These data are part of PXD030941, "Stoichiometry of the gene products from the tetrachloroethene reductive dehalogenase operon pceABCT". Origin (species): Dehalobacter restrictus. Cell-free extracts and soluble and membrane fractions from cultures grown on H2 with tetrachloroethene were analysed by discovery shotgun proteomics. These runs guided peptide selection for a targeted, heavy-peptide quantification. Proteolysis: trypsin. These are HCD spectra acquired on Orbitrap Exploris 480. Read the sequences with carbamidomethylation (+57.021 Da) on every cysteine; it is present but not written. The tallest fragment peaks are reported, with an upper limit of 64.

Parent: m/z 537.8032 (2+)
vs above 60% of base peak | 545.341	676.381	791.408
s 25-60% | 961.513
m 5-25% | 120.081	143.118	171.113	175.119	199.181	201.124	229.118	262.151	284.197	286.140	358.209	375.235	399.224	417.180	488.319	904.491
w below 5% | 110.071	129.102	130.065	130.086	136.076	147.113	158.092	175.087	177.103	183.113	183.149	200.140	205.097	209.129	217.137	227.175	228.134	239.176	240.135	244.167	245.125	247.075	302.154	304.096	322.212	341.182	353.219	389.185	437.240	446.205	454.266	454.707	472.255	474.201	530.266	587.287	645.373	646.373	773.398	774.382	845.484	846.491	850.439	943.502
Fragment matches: 175.119 -> y(1) +R, 262.151 -> y(2) +S, 375.235 -> y(3) +L, 488.319 -> y(4) +I, 545.341 -> y(5) +G, 676.381 -> y(6) +M, 791.408 -> y(7) +D, 904.491 -> y(8) +I, 961.513 -> y(9) +G, 171.113 -> b(2) +LG, 284.197 -> b(3) +I, 399.224 -> b(4) +D, 530.266 -> b(5) +M, 587.287 -> b(6) +G, 158.092 -> y(1)-NH3, 245.125 -> y(2)-NH3, 358.209 -> y(3)-NH3, 773.398 -> y(7)-H2O, 774.382 -> y(7)-NH3, 943.502 -> y(9)-H2O, 472.255 -> y(9)-H2O 2+, 143.118 -> a(2), 183.113 -> internal LS-H2O, 199.181 -> internal IL-CO, 201.124 -> internal LS, 227.175 -> internal IL, 229.118 -> internal ID, 247.075 -> internal DM, 286.140 -> internal GID, 302.154 -> internal MGI, 304.096 -> internal DMG, 417.180 -> internal GIDM
Best hit: LGIDMGILSR (prob. 0.99)
Modifications: none | Chemical formula: C46H83N13O14S | Calculated monoisotopic mass: 1073.5903 Da | Explained intensity: 85% | Bonds covered: 9 of 9 | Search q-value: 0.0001 | Species: Dehalobacter restrictus | Order not shown by the fragments: none